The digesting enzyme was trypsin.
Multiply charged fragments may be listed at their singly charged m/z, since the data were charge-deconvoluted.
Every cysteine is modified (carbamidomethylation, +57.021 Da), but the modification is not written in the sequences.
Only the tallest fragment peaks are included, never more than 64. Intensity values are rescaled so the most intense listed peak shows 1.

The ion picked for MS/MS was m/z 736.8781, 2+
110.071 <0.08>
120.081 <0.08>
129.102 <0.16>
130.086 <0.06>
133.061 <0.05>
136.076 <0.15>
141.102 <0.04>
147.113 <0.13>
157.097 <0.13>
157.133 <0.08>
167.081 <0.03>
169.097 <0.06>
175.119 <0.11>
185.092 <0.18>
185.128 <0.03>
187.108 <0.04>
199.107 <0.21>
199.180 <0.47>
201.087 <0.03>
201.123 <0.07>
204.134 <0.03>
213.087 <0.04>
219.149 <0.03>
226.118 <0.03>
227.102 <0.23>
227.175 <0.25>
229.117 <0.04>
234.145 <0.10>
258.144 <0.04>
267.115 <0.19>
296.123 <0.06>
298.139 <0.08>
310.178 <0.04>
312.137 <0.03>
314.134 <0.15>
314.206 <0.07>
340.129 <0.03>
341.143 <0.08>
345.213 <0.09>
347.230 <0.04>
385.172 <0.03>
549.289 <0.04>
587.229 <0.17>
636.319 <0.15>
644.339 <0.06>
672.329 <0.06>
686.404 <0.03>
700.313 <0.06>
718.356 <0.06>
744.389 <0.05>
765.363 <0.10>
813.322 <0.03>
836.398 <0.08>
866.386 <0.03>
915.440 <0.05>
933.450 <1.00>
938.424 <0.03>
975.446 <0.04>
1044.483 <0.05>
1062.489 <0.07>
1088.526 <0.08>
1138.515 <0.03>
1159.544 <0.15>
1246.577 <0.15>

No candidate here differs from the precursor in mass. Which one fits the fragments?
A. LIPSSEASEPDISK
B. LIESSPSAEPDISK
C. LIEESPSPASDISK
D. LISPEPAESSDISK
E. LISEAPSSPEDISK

D
b and y ions matched to peaks: 7 for A, 5 for B, 6 for C, 13 for D and 7 for E.

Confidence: 0.99
Labelled peaks: y1 at 147.113 | y2 at 234.145 | y3 at 347.230 | y5 at 549.289 | y6 at 636.319 | y7 at 765.363 | y8 at 836.398 | y9 at 933.450 | y10 at 1062.489 | y11 at 1159.544 | y12 at 1246.577 | b2 at 227.175 | b3 at 314.206 | y1-H2O at 129.102 | y1-NH3 at 130.086 | y9-H2O at 915.440 | y10-H2O at 1044.483 | a2 at 199.180 | PA-CO internal at 141.102 | SP-CO internal at 157.097 | SP-H2O internal at 167.081 | PA internal at 169.097 | SP internal at 185.092 | PE-CO internal at 199.107 | AE internal at 201.087 | IS internal at 201.123 | PE internal at 227.102 | DI internal at 229.117 | SPE-H2O internal at 296.123 | EPA internal at 298.139 | SPE internal at 314.134 | PAES internal at 385.172 | PAESSD internal at 587.229